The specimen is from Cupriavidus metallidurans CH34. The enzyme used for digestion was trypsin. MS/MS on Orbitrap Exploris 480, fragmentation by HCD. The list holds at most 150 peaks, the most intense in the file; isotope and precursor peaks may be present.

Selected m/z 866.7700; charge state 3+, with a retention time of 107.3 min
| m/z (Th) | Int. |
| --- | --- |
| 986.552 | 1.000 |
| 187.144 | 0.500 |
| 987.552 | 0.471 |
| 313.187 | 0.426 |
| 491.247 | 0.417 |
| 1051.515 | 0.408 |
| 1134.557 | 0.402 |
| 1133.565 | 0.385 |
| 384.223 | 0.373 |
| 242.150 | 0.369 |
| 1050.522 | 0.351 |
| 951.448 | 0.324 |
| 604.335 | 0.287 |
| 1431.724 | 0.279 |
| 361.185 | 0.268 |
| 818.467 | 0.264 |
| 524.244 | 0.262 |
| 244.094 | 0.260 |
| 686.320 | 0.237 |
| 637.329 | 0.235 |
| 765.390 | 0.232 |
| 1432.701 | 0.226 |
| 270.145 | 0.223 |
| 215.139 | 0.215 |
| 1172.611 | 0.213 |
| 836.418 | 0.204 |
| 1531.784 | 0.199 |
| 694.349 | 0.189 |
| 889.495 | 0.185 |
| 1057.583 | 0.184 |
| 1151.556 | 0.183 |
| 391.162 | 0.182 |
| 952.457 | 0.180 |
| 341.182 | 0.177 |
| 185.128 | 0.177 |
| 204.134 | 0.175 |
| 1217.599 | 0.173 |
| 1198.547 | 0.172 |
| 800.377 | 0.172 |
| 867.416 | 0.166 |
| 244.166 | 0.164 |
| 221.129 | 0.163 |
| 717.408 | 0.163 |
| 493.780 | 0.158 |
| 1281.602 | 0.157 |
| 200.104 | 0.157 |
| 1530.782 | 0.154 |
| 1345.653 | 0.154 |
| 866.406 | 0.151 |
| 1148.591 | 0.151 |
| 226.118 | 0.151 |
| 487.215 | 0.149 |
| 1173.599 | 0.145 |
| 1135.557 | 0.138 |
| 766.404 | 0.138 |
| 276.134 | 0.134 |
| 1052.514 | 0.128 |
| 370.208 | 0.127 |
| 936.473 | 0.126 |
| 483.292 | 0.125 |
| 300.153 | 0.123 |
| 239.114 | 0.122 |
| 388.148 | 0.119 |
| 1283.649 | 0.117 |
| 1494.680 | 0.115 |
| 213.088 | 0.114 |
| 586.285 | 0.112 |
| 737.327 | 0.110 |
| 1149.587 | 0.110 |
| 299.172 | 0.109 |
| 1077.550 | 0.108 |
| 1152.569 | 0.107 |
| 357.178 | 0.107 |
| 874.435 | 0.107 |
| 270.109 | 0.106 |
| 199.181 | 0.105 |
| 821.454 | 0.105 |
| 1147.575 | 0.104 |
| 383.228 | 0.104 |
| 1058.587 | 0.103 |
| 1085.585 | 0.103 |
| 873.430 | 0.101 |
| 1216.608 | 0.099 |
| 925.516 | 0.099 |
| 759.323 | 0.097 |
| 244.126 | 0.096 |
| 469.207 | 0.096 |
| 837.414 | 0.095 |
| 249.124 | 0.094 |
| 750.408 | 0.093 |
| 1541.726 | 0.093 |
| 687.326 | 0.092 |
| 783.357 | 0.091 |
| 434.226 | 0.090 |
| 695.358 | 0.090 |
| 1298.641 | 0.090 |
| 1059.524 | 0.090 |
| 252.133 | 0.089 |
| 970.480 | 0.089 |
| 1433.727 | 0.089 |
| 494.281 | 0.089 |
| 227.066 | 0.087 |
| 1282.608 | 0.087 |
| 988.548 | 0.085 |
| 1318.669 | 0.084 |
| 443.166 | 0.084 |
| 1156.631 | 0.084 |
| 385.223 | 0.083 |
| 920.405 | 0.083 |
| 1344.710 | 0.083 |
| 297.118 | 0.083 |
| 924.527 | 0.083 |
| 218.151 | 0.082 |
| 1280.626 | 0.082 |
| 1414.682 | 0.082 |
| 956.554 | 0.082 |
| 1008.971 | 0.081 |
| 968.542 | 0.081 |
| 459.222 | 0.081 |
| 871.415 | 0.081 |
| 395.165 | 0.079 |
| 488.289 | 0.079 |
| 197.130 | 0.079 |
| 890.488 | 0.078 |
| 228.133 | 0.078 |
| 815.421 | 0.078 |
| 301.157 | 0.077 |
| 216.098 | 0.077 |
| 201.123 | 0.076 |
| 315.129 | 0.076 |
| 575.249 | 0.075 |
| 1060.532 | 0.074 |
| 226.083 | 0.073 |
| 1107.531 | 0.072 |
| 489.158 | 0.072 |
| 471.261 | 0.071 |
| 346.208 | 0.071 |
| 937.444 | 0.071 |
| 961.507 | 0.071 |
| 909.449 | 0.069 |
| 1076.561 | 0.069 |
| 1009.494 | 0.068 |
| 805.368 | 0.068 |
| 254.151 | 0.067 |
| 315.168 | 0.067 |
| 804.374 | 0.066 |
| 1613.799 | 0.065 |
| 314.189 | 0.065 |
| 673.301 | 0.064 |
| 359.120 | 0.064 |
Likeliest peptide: TIDNLHAADVTFQDAPATLIGTEGK, secure
Mods: none
Calculated mass: 2597.2973 Da
Mass error: -3.5 ppm
Intensity explained: 49%
Protein: Acyl-CoA dehydrogenase (Rmet_0945, Q1LPU5)
Position in protein: 193-217
Protein's organism: Cupriavidus metallidurans
Stretches of unproven order: T1-I2, D3-H6, G24-K25
Peak annotations:
- 204.134: y2 +GK
- 434.226: y4 +TE
- 491.247: y5 +G
- 604.335: y6 +I
- 717.408: y7 +L
- 818.467: y8 +T
- 889.495: y9 +A
- 986.552: y10 +P
- 493.780: y10(2+)
- 1057.583: y11 +A
- 1172.611: y12 +D
- 215.139: b2 +TI
- 694.349: b6
- 765.390: b7 +A
- 836.418: b8 +A
- 951.448: b9 +D
- 1050.522: b10 +V
- 1151.556: b11 +T
- 1298.641: b12 +F
- 1541.726: b14 +QD
- 1133.565: b22(2+)
- 315.168: y3-H2O
- 968.542: y10-H2O
- 1283.649: y13-NH3
- 1530.782: y15-H2O
- 1531.784: y15-NH3
- 815.421: y16-H2O(2+)
- 873.430: y17-NH3(2+)
- 197.130: b2-H2O
- 1134.557: b11-NH3
- 1280.626: b12-H2O
- 1281.602: b12-NH3
- 1217.599: b24-H2O(2+)
- 187.144: a2
- 201.123: int(VT)
- 216.098: int(QD-CO)
- 221.129: int(TF-CO)
- 228.133: int(NL)
- 244.094: int(QD)
- 249.124: int(TF)
- 252.133: int(PAT-H2O)
- 270.145: int(PAT)
- 276.134: int(FQ)
- 315.129: int(QDA)
- 341.182: int(APAT)
- 357.178: int(AADV)
- 383.228: int(PATL)
- 391.162: int(FQD)
- 395.165: int(HAAD)
- 494.281: y10(2+) M+1
- 695.358: b6 M+1
- 837.414: b8 M+1
- 952.457: b9 M+1
- 987.552: y10 M+1
- 988.548: y10 M+2
- 1058.587: y11 M+1
- 1135.557: b11-NH3 M+1
- 1152.569: b11 M+1
- 1282.608: b12-NH3 M+1
Looks chimeric with: AVAFM(ox)M(ox)DDALLYGER/2 at m/z 867.40, with b3 242.150, y3 361.185, y4 524.244, y5 637.329, y7 821.454, y8 936.473, y10 1198.547